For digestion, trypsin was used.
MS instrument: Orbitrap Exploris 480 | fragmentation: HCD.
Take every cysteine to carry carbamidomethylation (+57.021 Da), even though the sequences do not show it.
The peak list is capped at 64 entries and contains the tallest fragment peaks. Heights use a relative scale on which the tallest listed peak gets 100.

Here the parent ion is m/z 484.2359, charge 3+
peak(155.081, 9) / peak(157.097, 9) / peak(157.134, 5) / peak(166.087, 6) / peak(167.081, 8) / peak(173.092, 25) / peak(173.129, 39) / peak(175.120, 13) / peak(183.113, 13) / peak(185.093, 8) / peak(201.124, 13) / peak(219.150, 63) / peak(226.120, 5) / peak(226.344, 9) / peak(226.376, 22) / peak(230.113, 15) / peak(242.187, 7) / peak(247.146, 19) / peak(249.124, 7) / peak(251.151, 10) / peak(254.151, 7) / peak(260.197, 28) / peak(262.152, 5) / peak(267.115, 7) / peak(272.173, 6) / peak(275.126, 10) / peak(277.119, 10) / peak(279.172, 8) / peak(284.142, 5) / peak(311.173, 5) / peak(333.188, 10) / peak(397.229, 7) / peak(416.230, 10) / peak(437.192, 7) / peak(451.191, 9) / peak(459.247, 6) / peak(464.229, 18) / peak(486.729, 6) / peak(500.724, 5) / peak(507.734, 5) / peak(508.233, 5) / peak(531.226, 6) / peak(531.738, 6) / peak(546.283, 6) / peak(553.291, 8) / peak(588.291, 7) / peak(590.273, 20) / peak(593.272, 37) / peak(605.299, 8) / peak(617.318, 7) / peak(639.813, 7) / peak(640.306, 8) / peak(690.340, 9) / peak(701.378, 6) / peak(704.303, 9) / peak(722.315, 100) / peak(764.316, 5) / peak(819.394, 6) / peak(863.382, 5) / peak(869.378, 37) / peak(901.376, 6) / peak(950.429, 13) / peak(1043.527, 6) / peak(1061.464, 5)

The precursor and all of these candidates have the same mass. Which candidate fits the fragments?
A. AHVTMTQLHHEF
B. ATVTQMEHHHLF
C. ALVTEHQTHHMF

Select B (ATVTQMEHHHLF).

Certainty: 99%
Labelled peaks: b2-18 = 155.081, y1 = 166.087, b2 = 173.092, b3-18 = 254.151, y2 = 279.172, y3 = 416.230, y4 = 553.291, y9^2+ = 590.273, y10^2+ = 639.813, y5 = 690.340, y6 = 819.394, y7 = 950.429, y8-17 = 1061.464